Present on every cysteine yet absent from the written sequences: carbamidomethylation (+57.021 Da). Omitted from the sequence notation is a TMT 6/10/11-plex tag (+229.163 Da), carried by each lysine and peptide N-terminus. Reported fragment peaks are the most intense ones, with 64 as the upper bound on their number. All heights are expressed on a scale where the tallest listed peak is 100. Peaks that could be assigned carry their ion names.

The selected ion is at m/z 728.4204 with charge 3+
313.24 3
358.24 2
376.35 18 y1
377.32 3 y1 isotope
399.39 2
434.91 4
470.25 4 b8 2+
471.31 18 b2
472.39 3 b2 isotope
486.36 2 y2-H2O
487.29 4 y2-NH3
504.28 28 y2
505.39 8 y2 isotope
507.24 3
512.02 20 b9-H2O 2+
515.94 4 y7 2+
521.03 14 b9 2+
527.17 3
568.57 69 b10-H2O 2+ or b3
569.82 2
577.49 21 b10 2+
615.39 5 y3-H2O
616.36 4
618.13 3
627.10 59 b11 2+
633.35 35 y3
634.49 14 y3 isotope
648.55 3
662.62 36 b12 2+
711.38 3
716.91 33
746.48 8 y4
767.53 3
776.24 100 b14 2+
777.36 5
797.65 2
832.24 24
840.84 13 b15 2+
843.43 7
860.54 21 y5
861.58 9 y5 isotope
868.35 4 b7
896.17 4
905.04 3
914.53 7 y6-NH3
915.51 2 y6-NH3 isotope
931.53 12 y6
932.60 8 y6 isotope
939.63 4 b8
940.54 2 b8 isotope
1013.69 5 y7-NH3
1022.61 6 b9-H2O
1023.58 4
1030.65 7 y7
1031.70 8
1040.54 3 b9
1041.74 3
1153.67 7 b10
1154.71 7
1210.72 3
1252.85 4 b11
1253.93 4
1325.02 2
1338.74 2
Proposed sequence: QIPGDGAATIVANLEQK
Confidence: secure
Alternatives: none
PTMs: only the fixed ones | Chemical formula: C90[13C]8H165N23[15N]2O30 | Backbone bonds with an ion: 11 of 16 | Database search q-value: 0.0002 | Protein: Non-specific serine/threonine protein kinase (PAPYR_6851, A0ABQ8UK00) | Residues: 533-549 | Observed mass: 2182.239 Da | Residues whose order the peaks leave open: Q1-I2, P3-A7

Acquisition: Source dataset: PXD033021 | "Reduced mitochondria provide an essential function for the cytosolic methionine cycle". The specimen is from Paratrimastix pyriformis. Experimental condition: material: cells; tmt channels: differential centrifugation subcellular fractions (LOPIT). Digestion: trypsin. The fragmentation method was CID, and the measurements were made on Orbitrap Fusion. The fragment scans are low resolution (about ±0.5 m/z).